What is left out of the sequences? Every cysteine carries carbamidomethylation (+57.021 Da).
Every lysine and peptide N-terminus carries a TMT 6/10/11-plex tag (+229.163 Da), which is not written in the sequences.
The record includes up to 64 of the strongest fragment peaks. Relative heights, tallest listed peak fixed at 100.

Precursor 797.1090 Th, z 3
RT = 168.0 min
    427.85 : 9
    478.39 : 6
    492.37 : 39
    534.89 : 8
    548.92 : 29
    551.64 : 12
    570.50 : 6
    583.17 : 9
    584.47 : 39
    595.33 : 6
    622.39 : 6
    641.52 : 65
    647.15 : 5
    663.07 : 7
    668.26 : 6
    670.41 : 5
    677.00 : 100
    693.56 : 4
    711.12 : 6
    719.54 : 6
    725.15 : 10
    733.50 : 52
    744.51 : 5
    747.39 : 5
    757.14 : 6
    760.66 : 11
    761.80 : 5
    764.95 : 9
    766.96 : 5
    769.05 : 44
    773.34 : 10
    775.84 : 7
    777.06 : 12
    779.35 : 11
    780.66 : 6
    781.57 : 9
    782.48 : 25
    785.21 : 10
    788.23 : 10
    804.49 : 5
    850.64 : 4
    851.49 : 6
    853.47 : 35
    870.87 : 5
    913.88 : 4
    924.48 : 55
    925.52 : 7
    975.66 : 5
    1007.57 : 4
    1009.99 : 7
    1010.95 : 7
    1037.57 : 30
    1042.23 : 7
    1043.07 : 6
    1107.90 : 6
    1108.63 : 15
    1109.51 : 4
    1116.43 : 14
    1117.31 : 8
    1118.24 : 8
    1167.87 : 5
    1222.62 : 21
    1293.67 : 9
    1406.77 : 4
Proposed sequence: KGPLELANALAACCLSSR, probability 99%
PTMs: only the fixed ones | Elemental formula: C96[13C]8H179N27[15N]2O30S2 | Explained intensity: 66% | Backbone bonds with an ion: 10 of 17 | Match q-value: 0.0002 | From protein: Probable E3 ubiquitin-protein ligase HERC1 (HERC1, Q15751) | Taxon: Homo sapiens | Neutral mass: 2388.305 Da
Assigned peaks:
  427.85 b4²⁺
  492.37 b5²⁺
  548.92 b6²⁺
  584.47 b7²⁺
  622.39 y5
  641.52 b8²⁺
  677.00 b9²⁺
  733.50 b10²⁺
  769.05 b11²⁺
  782.48 y6
  804.49 b12²⁺
  853.47 y7
  924.48 y8
  925.52 y8 iso1
  1037.57 y9
  1108.63 y10
  1109.51 y10 iso1
  1167.87 b7
  1222.62 y11
  1293.67 y12
  1406.77 y13

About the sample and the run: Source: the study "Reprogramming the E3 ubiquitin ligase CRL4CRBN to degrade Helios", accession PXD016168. Sample: Homo sapiens. The sample: run type: fraction series; strain: Jurkat; material: cells; health: T-cell acute lymphoblastic leukemia cell line; time: 4 hours; tmt channels: vehicle (DMSO) x3, ALV1 1 µM, ALV2 1 µM; fraction: 16. Enzymatic digestion was performed using trypsin. Run on Orbitrap Fusion Lumos, fragmented with CID. Fragment m/z values are accurate only to about 0.5.